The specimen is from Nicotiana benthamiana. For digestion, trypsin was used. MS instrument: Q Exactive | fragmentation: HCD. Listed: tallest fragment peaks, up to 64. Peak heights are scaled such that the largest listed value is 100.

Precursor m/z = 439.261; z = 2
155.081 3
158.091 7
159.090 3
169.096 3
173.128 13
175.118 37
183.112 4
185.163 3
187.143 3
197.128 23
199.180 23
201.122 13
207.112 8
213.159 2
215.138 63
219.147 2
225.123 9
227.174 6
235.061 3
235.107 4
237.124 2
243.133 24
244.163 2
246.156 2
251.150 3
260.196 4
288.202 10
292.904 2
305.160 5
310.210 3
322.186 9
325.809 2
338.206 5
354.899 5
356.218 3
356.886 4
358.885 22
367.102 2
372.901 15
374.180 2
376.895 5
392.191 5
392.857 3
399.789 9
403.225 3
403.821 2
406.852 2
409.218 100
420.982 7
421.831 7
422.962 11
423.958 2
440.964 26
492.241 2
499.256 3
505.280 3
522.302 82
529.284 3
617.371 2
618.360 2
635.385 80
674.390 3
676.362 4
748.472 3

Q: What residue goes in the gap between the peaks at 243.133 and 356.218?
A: The observed gap, 113.085, agrees with the residue mass of leucine or isoleucine (L/I), 113.084.

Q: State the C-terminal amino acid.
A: Arginine, R.

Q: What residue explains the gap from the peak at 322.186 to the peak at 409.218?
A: The gap comes to 87.032. The residue that fits is serine (S), residue mass 87.032.

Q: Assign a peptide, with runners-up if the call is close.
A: ELLISFR (99%)

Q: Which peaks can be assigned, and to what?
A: 158.091 is y1-NH3; 173.128 is int(IS-CO); 175.118 is y1; 183.112 is int(IS-H2O); 199.180 is int(LL-CO); 201.122 is int(IS); 207.112 is int(SF-CO); 215.138 is a2; 225.123 is b2-H2O; 227.174 is int(LL); 235.107 is int(SF); 243.133 is b2; 305.160 is y2-NH3; 322.186 is y2; 338.206 is b3-H2O; 356.218 is b3; 392.191 is y3-NH3; 409.218 is y3; 505.280 is y4-NH3; 522.302 is y4; 617.371 is y5-H2O; 618.360 is y5-NH3; 635.385 is y5; 748.472 is y6

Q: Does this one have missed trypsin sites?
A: Zero.

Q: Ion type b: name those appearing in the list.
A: b2 and b3.

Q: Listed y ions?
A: y1, y2, y3, y4, y5 and y6.